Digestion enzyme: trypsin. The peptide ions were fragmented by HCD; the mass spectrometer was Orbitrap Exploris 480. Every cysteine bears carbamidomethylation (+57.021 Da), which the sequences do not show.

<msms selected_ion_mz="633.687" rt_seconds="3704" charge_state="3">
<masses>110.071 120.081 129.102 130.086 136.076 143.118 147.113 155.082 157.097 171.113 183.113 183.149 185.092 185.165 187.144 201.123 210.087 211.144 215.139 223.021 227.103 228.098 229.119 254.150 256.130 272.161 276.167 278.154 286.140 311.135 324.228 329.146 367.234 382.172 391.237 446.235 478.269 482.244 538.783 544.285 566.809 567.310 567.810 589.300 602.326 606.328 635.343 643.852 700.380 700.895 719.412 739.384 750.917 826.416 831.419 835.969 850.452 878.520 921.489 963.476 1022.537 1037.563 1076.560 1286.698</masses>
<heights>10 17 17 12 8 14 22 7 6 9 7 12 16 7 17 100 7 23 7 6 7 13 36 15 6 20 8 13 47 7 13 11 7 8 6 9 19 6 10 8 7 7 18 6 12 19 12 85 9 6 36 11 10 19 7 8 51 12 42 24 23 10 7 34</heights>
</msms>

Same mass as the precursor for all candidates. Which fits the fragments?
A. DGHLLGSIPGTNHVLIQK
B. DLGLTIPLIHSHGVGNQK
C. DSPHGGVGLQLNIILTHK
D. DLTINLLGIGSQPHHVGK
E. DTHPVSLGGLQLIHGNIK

Choice B, DLGLTIPLIHSHGVGNQK.

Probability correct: 99%
Fragment annotation:
y1+ +K: 147.113
y4+ +GNQ: 446.235
y6+ +GV: 602.326
y7+ +H: 739.384
y8+ +S: 826.416
y9+ +H: 963.476
y9++: 482.244
y10+ +I: 1076.560
y10++: 538.783
y12+ +PL: 1286.698
y12++: 643.852
y14++ +TI: 750.917
y16++ +GL: 835.969
b2+ +DL: 229.119
b3+ +G: 286.140
y1-H2O+: 129.102
y1-NH3+: 130.086
y12-NH3++: 635.343
a2+: 201.123
internal LG-CO: 143.118
internal GV: 157.097
internal LG: 171.113
internal IP-CO: 183.149
internal LT-CO: 187.144
internal IP: 211.144
internal LT: 215.139
internal GLT-H2O: 254.150
internal GLT: 272.161
internal IPL: 324.228
H immonium: 110.071
Looks chimeric with: GSTTAMLQSIMK [z=2] - y2+ 278.154, y3+ 391.237, y4+ 478.269, y5+ 606.328, y6+ 719.412, y7+ 850.452, y8+ 921.489, y9+ 1022.537